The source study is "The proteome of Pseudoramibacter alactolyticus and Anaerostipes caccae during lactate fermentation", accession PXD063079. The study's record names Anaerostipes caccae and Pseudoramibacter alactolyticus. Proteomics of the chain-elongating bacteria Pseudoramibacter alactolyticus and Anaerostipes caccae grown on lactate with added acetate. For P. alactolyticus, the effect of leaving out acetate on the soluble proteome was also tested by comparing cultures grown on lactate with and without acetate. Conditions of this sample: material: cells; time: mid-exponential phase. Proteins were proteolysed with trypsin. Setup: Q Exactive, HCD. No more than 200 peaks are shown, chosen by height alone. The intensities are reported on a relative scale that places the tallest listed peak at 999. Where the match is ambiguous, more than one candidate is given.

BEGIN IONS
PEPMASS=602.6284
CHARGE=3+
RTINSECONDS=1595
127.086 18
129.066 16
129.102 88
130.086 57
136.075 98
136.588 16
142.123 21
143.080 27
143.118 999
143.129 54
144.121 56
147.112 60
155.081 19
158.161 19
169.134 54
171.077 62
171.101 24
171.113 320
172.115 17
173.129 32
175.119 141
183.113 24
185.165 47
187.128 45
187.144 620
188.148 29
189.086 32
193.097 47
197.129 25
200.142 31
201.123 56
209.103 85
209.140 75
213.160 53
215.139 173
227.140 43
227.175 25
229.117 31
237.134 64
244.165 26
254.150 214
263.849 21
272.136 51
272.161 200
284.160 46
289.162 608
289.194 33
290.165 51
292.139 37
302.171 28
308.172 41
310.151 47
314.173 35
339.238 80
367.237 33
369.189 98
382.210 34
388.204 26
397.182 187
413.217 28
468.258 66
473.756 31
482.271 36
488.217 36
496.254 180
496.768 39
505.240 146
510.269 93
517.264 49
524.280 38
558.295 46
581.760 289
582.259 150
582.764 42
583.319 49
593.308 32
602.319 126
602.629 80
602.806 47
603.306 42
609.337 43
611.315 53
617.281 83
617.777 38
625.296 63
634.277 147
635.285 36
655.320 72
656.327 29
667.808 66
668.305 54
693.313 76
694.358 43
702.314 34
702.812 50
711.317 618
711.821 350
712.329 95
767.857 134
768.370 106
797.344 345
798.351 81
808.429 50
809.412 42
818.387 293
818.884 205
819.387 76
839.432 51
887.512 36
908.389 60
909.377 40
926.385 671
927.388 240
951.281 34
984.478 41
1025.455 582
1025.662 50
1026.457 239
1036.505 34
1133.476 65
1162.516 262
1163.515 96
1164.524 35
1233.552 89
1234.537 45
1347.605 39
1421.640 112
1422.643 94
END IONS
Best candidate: GITISTAHVEYETDNR (99%)
Modifications: none
Monoisotopic mass: 1804.8592 Da
Intensity explained: 77%
Cleavages seen: 13 of 15
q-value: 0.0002
Source protein: Elongation factor Tu (tuf, B0MHF0)
Neutral mass: 1804.863 Da
Explained peaks: y1 (175.119) | y2 (289.162) | y4 (505.240) | y5 (634.277) | y6 (797.344) | y7 (926.385) | y8 (1025.455) | y9 (1162.516) | y9^2 (581.760) | y10 (1233.552) | y10^2 (617.281) | y11^2 (667.808) | y12 (1421.640) | y12^2 (711.317) | y13^2 (767.857) | y14^2 (818.387) | b2 (171.113) | b3 (272.161) | y2-NH3 (272.136) | y4-NH3 (488.217) | y12-H2O^2 (702.314) | y12-NH3^2 (702.812) | b3-H2O (254.150) | b4-H2O (367.237) | b8-H2O^2 (382.210) | a2 (143.118) | a3 (244.165) | precursor^3 (602.629) | ST-H2O internal (171.077) | IS-CO internal (173.129) | IS-H2O internal (183.113) | IT-CO internal (187.144) | ST internal (189.086) | IT-H2O internal (197.129) | IS internal (201.123) | AH internal (209.103) | HV-CO internal (209.140) | IT internal (215.139) | VE internal (229.117) | HV internal (237.134) | TIS-H2O internal (284.160) | TAH-H2O internal (292.139) | TIS internal (302.171) | AHV internal (308.172) | TAH internal (310.151) | STAH internal (397.182) | Y immonium (136.075) | a2 M+1 (144.121) | b2 M+1 (172.115) | IT-CO internal M+1 (188.148) | y2 M+1 (290.165) | y9^2 M+1 (582.259) | y9^2 M+2 (582.764) | y10^2 M+1 (617.777) | y5 M+1 (635.285) | y11^2 M+1 (668.305) | y12^2 M+1 (711.821) | y12^2 M+2 (712.329) | y6 M+1 (798.351) | y14^2 M+1 (818.884) | y14^2 M+2 (819.387) | y7 M+1 (927.388) | y8 M+1 (1026.457) | y9 M+1 (1163.515) | y9 M+2 (1164.524) | y12 M+1 (1422.643)